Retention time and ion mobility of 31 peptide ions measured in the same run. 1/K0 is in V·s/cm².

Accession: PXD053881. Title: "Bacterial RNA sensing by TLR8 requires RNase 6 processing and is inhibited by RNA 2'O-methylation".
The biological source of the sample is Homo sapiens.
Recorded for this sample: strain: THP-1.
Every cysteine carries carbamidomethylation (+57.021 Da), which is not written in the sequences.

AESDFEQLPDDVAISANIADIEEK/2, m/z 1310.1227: 84.7 min, 1/K0 1.347
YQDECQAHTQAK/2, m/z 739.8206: 2.8 min, 1/K0 0.980
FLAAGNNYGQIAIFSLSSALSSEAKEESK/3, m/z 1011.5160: 87.9 min, 1/K0 1.232
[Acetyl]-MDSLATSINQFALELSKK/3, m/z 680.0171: 94.0 min, 1/K0 0.918
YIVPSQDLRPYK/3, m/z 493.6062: 42.1 min, 1/K0 0.812
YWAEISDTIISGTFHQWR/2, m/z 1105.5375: 85.1 min, 1/K0 1.304
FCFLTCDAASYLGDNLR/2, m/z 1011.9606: 84.3 min, 1/K0 1.187
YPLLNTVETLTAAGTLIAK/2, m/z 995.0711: 89.6 min, 1/K0 1.199
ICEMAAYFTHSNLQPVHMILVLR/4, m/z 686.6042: 84.5 min, 1/K0 0.925
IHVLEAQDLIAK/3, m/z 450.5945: 52.8 min, 1/K0 0.741
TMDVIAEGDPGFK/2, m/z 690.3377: 52.6 min, 1/K0 0.962
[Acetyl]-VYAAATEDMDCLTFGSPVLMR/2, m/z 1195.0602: 89.6 min, 1/K0 1.272
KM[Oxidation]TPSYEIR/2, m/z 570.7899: 10.4 min, 1/K0 0.885
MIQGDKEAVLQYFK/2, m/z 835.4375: 61.1 min, 1/K0 1.085
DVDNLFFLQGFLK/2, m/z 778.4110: 94.3 min, 1/K0 0.979
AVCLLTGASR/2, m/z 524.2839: 31.4 min, 1/K0 0.835
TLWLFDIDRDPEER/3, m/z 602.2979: 79.5 min, 1/K0 0.816
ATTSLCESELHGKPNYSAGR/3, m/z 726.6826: 22.7 min, 1/K0 0.930
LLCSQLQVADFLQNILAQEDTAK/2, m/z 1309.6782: 94.1 min, 1/K0 1.384
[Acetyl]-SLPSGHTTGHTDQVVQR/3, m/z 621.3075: 20.8 min, 1/K0 0.893
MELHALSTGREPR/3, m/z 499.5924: 20.1 min, 1/K0 0.812
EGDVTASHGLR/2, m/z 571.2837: 8.1 min, 1/K0 0.926
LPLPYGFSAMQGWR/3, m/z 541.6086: 83.9 min, 1/K0 0.833
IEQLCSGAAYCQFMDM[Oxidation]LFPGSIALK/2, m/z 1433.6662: 91.9 min, 1/K0 1.396
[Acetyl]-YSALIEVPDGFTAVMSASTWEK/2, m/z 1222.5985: 94.8 min, 1/K0 1.309
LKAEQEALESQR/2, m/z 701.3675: 13.2 min, 1/K0 1.002
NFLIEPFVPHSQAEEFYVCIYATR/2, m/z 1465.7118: 87.3 min, 1/K0 1.425
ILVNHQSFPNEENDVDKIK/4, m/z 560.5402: 40.3 min, 1/K0 0.869
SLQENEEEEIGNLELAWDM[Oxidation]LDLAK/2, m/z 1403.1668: 92.0 min, 1/K0 1.364
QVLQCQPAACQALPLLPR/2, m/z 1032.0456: 71.9 min, 1/K0 1.163
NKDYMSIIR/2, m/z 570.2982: 33.8 min, 1/K0 0.899